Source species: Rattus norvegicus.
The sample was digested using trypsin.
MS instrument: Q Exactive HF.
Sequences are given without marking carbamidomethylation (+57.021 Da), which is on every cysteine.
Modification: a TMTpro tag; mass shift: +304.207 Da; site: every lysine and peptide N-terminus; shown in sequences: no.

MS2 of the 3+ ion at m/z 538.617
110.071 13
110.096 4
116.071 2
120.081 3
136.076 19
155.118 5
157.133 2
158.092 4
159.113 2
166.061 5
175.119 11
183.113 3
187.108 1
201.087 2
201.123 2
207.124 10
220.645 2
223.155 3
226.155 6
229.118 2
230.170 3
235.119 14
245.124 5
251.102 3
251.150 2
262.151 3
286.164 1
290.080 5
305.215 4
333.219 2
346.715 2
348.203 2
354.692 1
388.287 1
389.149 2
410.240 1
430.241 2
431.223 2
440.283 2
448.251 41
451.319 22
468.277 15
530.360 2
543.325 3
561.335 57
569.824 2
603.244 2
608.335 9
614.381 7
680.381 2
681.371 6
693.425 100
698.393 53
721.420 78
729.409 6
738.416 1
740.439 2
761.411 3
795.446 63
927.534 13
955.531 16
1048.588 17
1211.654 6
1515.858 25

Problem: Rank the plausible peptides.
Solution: YAS[Phospho]LPHISVSR
Estimated probability: 99%

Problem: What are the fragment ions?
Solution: {"y1": 175.119, "y2": 262.151, "y4": 448.251, "y5": 561.335, "y6": 698.393, "y7": 795.446, "b1": 468.277, "y1-NH3": 158.092, "y2-NH3": 245.124, "y4-H2O": 430.241, "y4-NH3": 431.223, "y5-H2O": 543.325, "y6-H2O": 680.381, "y6-NH3": 681.371, "y10-H3PO4": 1048.588, "b3-H3PO4": 608.335, "b4-H3PO4": 721.420, "b6-H3PO4": 955.531, "a1": 440.283, "int SV-CO": 159.113, "int IS-H2O": 183.113, "int SV": 187.108, "int IS": 201.123, "int PH-CO": 207.124, "int HI-CO": 223.155, "int PH": 235.119, "int HI": 251.150, "int LPH": 348.203, "imm H": 110.071, "imm Y": 136.076, "whole tag": 305.215}

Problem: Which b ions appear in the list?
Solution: b1.